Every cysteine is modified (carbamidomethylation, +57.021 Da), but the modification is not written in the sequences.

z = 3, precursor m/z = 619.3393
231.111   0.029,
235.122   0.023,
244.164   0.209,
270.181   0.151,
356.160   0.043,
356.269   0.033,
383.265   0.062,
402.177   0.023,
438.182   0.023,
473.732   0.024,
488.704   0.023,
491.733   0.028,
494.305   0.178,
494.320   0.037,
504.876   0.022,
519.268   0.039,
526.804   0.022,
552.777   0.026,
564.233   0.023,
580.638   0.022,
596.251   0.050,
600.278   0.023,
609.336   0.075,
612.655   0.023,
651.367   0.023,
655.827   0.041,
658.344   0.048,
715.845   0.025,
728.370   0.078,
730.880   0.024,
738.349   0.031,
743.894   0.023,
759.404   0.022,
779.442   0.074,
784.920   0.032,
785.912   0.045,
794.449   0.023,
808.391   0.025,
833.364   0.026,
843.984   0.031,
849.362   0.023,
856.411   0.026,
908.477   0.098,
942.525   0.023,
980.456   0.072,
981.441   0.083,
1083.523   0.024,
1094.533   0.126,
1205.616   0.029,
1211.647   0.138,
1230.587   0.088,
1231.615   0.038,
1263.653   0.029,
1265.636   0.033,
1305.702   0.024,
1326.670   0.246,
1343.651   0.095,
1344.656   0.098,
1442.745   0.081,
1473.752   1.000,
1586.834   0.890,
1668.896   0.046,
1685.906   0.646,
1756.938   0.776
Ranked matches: {"VAVLFDRFEGLDLHPK": "almost certain"}
Molecular formula: C87H134N22O23; Calculated mass: 1854.9992 Da; Matched intensity: 73%; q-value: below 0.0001; Taxon: Caulobacter vibrioides; Precursor neutral mass: 1854.996 Da; Residues the ladder does not order: R7-F8, G10-L11, L13-H14, P15-K16
Fragment assignments: 244.16: y2 | 270.18: b3 | 383.27: b4 | 494.31: y4 | 519.27: y9-18^2+ | 609.34: y5 | 728.37: y12-18^2+ | 779.44: y7 | 784.92: y13-18^2+ | 908.48: y8 | 1211.65: y10 | 1326.67: y11 | 1473.75: y12 | 1586.83: y13 | 1668.90: y14-17 | 1685.91: y14 | 1756.94: y15

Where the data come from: Taxonomy: Caulobacter vibrioides NA1000. Experimental condition: strain: NA1000; material: whole cells. Digested with trypsin. Acquired on timsTOF Pro.